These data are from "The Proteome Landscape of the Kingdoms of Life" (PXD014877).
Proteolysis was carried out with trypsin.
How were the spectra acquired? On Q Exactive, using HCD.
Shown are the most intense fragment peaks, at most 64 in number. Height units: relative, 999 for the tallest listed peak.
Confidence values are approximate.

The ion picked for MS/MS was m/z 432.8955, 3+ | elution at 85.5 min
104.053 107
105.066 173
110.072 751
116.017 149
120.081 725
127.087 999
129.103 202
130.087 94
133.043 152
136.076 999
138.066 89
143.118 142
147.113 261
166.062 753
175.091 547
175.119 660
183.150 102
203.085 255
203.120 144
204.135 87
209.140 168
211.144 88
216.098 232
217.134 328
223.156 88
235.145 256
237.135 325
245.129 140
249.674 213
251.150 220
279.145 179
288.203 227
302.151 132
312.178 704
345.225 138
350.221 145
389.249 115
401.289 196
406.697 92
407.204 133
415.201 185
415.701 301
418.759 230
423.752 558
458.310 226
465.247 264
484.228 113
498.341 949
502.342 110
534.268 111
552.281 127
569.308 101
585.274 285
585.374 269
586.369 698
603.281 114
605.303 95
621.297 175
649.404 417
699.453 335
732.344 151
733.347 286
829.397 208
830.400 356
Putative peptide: HVLDSC[Carbamidomethyl]SPLLR (very strong)
Backbone bonds with an ion: 9 of 10; Source protein: GCN1 activator of EIF2AK4 (GCN1, A0A8V0ZCN4); Species: Gallus gallus; Precursor neutral mass: 1295.665 Da; Order taken from the database: H1-V2
Ions assigned:
ion	m/z
Imm-H	110.072
Imm-C(cam)	133.043
y1	175.119
a2	209.140
b2	237.135
y4++	249.674
y2	288.203
b3	350.221
y3	401.289
b4	465.247
y4	498.341
b5-H2O	534.268
b5	552.281
y5	585.374